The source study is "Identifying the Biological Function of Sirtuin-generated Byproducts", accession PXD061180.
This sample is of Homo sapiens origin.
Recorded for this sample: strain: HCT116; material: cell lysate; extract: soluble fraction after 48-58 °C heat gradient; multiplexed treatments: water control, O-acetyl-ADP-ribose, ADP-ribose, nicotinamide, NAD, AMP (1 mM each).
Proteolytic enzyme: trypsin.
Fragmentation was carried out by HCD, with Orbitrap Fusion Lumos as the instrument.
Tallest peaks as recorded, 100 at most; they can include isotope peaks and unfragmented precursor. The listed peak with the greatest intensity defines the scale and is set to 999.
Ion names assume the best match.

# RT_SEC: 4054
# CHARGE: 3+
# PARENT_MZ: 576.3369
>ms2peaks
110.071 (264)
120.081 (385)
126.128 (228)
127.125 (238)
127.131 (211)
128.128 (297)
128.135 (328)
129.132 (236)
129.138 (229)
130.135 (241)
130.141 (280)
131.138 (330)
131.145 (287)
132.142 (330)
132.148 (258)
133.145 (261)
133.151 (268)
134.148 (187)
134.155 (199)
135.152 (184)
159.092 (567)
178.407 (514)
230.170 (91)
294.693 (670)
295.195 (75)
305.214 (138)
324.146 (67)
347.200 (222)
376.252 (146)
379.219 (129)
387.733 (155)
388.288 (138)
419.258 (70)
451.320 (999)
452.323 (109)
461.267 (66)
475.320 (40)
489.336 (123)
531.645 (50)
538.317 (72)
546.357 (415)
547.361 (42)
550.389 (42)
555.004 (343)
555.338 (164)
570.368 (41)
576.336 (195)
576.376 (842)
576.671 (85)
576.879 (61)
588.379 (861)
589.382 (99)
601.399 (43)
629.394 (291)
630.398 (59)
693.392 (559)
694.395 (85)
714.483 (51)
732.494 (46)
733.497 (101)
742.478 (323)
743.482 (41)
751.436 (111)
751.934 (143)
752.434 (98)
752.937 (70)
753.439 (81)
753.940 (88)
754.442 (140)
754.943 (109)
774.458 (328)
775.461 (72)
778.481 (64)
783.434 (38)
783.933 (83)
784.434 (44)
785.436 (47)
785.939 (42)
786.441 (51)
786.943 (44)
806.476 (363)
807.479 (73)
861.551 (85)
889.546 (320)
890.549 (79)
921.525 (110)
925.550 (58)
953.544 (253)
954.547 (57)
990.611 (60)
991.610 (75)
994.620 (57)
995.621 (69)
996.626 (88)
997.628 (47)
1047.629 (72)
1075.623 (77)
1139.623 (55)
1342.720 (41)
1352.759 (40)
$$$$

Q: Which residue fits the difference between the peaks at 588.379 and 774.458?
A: The two peaks differ by 186.079; this matches tryptophan (W), residue mass 186.079.

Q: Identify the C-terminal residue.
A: K, lysine.

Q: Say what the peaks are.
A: {"110.071": "imm(H)", "120.081": "imm(F)", "126.128": "reporter ion", "127.125": "reporter ion", "127.131": "reporter ion", "128.128": "reporter ion", "128.135": "reporter ion", "129.132": "reporter ion", "129.138": "reporter ion", "130.135": "reporter ion", "130.141": "reporter ion", "131.138": "reporter ion", "131.145": "reporter ion", "132.142": "reporter ion", "132.148": "reporter ion", "133.145": "reporter ion", "133.151": "reporter ion", "134.148": "reporter ion", "134.155": "reporter ion", "135.152": "reporter ion", "159.092": "imm(W)", "294.693": "y2 2+", "295.195": "y2 2+ iso1", "305.214": "tag ion", "324.146": "internal-WH", "376.252": "b1", "379.219": "y3-NH3 2+", "387.733": "y3 2+", "451.320": "y1", "452.323": "y1 iso1", "461.267": "y4 2+", "489.336": "b2", "546.357": "b3", "547.361": "b3 iso1", "555.004": "precursor-CH4SO 3+", "555.338": "precursor-CH4SO 3+ iso1", "570.368": "y2-H2O", "576.336": "precursor 3+", "576.671": "precursor 3+ iso1", "588.379": "y2", "589.382": "y2 iso1", "629.394": "b4-CH4SO", "630.398": "b4-CH4SO iso1", "693.392": "b4", "694.395": "b4 iso1", "742.478": "b5-CH4SO", "743.482": "b5-CH4SO iso1", "774.458": "y3", "775.461": "y3 iso1", "778.481": "a5", "806.476": "b5", "807.479": "b5 iso1", "889.546": "b6-CH4SO", "890.549": "b6-CH4SO iso1", "921.525": "y4", "925.550": "a6", "953.544": "b6", "954.547": "b6 iso1", "1075.623": "b7-CH4SO", "1139.623": "b7"}

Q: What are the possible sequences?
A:
1) [TMTpro]-ALGM[Oxidation]LFWHK[TMTpro]: 0.99

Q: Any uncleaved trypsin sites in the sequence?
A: None present.

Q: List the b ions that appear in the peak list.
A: b1, b2, b3, b4, b5, b6 and b7.

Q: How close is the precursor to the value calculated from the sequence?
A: We calculate m/z 576.3368, so the error is +0.2 ppm.